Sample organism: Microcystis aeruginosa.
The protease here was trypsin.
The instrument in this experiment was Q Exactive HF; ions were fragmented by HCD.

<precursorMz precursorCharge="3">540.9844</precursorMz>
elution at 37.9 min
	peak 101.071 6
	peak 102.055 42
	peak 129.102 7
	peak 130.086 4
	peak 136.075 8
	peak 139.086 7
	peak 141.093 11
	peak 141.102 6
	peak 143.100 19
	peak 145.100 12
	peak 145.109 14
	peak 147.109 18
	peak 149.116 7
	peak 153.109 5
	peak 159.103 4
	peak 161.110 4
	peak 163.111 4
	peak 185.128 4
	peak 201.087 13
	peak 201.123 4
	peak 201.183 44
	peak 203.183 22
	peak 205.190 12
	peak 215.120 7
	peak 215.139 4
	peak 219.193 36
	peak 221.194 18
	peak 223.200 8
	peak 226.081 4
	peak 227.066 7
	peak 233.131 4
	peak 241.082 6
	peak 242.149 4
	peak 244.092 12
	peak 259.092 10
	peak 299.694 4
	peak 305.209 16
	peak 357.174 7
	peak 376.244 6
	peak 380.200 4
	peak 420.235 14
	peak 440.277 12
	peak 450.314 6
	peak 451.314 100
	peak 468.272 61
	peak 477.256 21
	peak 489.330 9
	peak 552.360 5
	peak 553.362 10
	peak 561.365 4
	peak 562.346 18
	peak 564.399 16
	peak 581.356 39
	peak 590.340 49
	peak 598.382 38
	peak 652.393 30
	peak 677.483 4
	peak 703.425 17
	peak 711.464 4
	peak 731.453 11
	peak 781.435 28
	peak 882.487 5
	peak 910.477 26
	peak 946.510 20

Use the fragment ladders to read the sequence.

Converting the precursor at m/z 540.9844 (3+) to neutral mass gives 1619.931 Da.

From a start of water plus a proton (19.018), the y ions read from the C-terminal end:
y1 451.314: +432.296 = K(+304.21)
y2 598.382: +147.068 = F
y3 711.464: +113.082 = L/I
Gap from the last y ion to MH+: 909.47 = a gap that this step does not resolve

b ions: N-terminus first, starting mass one proton (1.007):
b1 468.272: +467.265 = Y with the terminal +304.21
b2 581.356: +113.084 = L/I
b3 652.393: +71.037 = A
b4 781.435: +129.042 = E
b5 910.477: +129.042 = E
From the final b ion to the full peptide (MH+, water subtracted): 692.45 = a gap that this step does not resolve

The spectrum matches [iTRAQ8plex]-YLAEELFK[iTRAQ8plex], whose calculated mass is 1619.938 Da. Note that the steps do not separate L from I.

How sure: 99%
What each peak is:
ion	m/z
y1+	451.314
b1+	468.272
imm E	102.055
b2+	581.356
y2+	598.382
b3+	652.393
b4+	781.435
b5+	910.477
cleaved tag	305.209
a1+	440.277
a2+	553.362
imm Y	136.075
a5+	882.487
y3+	711.464
y2++	299.694